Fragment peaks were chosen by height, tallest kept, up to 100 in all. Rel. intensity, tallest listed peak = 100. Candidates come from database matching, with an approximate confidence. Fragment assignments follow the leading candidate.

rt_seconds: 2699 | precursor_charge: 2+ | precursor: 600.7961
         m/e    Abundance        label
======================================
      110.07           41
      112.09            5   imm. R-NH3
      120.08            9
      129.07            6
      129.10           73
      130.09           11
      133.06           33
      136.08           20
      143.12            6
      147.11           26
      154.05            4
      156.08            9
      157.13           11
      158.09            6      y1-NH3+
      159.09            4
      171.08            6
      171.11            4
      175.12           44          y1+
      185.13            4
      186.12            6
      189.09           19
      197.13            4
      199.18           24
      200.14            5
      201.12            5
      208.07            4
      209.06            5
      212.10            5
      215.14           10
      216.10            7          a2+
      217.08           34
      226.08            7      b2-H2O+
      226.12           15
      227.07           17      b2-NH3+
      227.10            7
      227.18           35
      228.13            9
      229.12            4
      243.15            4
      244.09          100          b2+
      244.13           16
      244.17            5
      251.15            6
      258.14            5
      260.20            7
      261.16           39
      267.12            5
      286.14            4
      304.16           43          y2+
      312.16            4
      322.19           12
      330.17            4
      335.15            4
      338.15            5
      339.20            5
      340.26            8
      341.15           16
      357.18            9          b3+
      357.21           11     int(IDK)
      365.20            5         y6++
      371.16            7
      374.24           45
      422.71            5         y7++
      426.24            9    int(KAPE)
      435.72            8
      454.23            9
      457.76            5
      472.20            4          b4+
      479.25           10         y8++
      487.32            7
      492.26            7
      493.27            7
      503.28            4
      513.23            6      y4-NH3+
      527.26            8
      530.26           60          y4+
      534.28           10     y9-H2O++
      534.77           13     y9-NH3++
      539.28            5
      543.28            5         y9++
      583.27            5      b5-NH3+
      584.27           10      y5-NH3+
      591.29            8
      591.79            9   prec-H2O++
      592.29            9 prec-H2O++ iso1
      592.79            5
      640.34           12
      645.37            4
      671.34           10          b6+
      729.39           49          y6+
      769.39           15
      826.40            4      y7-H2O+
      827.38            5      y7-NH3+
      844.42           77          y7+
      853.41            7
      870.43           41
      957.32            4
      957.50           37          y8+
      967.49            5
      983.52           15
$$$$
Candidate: DQIDKAPEER
Certainty: 0.99
Calculated monoisotopic mass: 1199.5782 Da; Bonds covered: 7 of 9; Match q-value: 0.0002; Source protein: Elongation factor Tu (tuf, A0A857DGL7); Protein positions: 48-57; Measured neutral mass: 1199.578 Da

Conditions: Peptides were generated by digestion with trypsin. Mass spectrometer Orbitrap Exploris 480, fragmentation HCD.